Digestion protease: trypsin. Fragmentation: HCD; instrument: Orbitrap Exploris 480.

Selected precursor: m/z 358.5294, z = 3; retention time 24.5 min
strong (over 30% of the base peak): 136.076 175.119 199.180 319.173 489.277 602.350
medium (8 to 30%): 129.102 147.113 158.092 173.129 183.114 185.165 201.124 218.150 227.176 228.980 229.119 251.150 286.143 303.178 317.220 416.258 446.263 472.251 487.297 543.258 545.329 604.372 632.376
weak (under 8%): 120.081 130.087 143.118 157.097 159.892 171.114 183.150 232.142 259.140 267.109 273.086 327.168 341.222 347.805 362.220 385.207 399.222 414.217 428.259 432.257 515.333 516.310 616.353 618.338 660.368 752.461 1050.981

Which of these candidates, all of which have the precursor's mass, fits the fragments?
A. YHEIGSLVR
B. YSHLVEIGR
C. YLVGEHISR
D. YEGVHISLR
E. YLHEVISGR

Option E.

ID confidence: confident, 99%
Fragment ions: y1 175.119 | y2 232.142 | y3 319.173 | y4 432.257 | y6 660.368 | y7^2 399.222 | b3 414.217 | b4 543.258 | y1-NH3 158.092 | Imm-Y 136.076